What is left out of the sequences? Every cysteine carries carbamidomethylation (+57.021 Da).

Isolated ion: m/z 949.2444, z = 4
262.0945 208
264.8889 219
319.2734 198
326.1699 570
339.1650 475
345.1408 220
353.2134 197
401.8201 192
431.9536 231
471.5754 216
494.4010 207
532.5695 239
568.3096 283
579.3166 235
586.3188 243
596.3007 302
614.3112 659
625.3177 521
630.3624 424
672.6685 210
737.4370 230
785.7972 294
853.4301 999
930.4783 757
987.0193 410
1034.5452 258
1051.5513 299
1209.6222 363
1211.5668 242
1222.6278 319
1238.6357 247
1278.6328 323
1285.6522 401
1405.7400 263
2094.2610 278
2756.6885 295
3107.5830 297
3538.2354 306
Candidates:
- VGSAADIPLDIGELDLNQLTASLTTPSGREEPCLLK [60%]
- something else [40%]
Precursor neutral mass: 3792.948 Da
Ion assignments:
262.0945 208 unknown
264.8889 219 unknown
319.2734 198 unknown
326.1699 570 int DIP
339.1650 475 unknown
345.1408 220 int SAAD
353.2134 197 unknown
401.8201 192 unknown
431.9536 231 unknown
471.5754 216 unknown
494.4010 207 unknown
532.5695 239 unknown
568.3096 283 unknown
579.3166 235 unknown
586.3188 243 a7
596.3007 302 b7-H2O
614.3112 659 b7
625.3177 521 int PLDIGE
630.3624 424 y5
672.6685 210 unknown
737.4370 230 unknown
785.7972 294 unknown
853.4301 999 unknown
930.4783 757 y17++
987.0193 410 y18++
1034.5452 258 b11-H2O
1051.5513 299 unknown
1209.6222 363 unknown
1211.5668 242 unknown
1222.6278 319 unknown
1238.6357 247 unknown
1278.6328 323 unknown
1285.6522 401 y11
1405.7400 263 unknown
2094.2610 278 unknown
2756.6885 295 unknown
3107.5830 297 unknown
3538.2354 306 unknown

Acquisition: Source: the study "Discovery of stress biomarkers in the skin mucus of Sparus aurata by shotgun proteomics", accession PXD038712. The sample derives from Sparus aurata. The sample: material: skin mucus; treatment: hypoxia. Proteolysis was carried out with trypsin. Which instrument? Q Exactive.